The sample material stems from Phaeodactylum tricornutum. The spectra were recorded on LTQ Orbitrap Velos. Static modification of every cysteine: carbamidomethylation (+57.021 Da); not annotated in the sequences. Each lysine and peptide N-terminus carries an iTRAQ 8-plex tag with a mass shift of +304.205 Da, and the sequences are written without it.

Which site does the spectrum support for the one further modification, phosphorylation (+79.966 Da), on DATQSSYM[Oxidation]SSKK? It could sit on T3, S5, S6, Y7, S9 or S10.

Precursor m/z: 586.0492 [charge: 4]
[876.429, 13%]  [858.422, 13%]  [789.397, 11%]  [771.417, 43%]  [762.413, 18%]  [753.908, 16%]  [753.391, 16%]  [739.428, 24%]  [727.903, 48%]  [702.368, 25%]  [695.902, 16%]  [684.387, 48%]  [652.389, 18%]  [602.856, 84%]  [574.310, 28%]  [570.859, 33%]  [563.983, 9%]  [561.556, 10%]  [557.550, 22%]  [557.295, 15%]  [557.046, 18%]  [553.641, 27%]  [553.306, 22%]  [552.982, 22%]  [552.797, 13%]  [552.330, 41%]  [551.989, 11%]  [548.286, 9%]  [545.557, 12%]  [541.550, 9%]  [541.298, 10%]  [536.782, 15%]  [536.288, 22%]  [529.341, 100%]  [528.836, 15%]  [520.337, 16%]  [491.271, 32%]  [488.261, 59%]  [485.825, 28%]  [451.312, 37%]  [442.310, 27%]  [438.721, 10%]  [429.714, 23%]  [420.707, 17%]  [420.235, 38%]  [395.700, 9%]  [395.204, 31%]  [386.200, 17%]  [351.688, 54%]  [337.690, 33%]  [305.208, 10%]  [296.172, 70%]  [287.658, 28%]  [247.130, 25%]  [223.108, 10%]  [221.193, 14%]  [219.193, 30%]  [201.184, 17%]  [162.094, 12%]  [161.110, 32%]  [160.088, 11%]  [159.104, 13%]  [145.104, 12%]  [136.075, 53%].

Supporting ion data: y9^3+ at 557.295 and y8^2+ at 771.417. Fit: T3, not S5. Take y9^3+ at 557.295, y7^2+ at 727.903 and y8^2+ at 771.417: this evidence fits T3 and not S6. Putting the modification on T3 matches y6^2+ at 684.387, y7^2+ at 727.903 and y8^2+ at 771.417; putting it on Y7 does not. The site of modification is T3; the peptide is DAT[Phospho]QSSYM[Oxidation]SSKK.

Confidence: 0.98
Ions assigned:
* 529.341 = y4^2+
* 602.856 = y5^2+
* 136.075 = Y immonium
* 727.903 = y7^2+
* 684.387 = y6^2+
* 771.417 = y8^2+
* 420.235 = b1
* 451.312 = y1
* 570.859 = y5-CH4SO^2+
* 491.271 = b2
* 485.825 = y3^2+
* 574.310 = b3-H3PO4
* 442.310 = y2^2+
* 702.368 = b4-H3PO4
* 739.428 = y8-CH4SO^2+
* 652.389 = y6-CH4SO^2+
* 762.413 = y8-H2O^2+
* 695.902 = y7-CH4SO^2+
* 520.337 = y4-H2O^2+
* 557.295 = y9^3+
* 876.429 = b6-H3PO4
* 789.397 = b5-H3PO4
* 305.208 = cleaved tag
* 561.556 = precursor-H3PO4^4+